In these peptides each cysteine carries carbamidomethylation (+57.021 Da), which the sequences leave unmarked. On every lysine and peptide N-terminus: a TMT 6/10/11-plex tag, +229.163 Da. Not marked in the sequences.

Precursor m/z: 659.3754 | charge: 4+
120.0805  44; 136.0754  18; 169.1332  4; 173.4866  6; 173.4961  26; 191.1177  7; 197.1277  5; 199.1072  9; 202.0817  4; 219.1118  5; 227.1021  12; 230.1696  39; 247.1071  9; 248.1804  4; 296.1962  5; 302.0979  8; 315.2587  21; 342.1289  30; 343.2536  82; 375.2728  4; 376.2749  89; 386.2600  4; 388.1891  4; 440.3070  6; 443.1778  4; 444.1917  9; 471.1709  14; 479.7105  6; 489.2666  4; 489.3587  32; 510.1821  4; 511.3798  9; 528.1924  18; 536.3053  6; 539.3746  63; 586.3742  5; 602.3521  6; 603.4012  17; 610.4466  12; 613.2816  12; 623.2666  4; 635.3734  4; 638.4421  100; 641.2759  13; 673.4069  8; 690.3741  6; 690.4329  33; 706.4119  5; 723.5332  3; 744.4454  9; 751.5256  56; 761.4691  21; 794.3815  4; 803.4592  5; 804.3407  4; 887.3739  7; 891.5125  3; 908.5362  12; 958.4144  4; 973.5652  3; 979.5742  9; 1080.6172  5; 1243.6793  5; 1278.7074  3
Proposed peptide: IPVVLPEDEGIYTAFASNIK [secure]
Modified residues: only the fixed ones
Formula: C117[13C]8H198N24[15N]2O35
Calculated mass: 2633.4722 Da
Cleavages seen: 15 of 19
Stretches of unproven order: P6-G10
Assigned peaks:
120.0805,imm F
136.0754,imm Y
169.1332,internal PV-CO
191.1177,internal AF-CO
197.1277,internal PV
199.1072,internal PE-CO
202.0817,internal SN
219.1118,internal AF
227.1021,internal PE
230.1696,whole tag
296.1962,internal PVV
302.0979,internal DEG
315.2587,a1+
342.1289,internal PED
343.2536,b1+
376.2749,y1+
440.3070,b2+
471.1709,internal PEDE
489.3587,y2+
511.3798,a3+
528.1924,internal PEDEG
539.3746,b3+
586.3742,y3-NH3+
603.4012,y3+
610.4466,a4+
635.3734,internal PVVLPE
638.4421,b4+
641.2759,internal PEDEGI
673.4069,y4-NH3+
690.4329,y4+
723.5332,a5+
744.4454,y5-NH3+
751.5256,b5+
761.4691,y5+
891.5125,y6-NH3+
908.5362,y6+
979.5742,y7+
1080.6172,y8+
1243.6793,y9+
1278.7074,b10+

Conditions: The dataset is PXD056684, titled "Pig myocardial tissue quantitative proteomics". Sampled organism(s): Sus scrofa domesticus. Digested with trypsin. Acquisition: HCD on Orbitrap Fusion.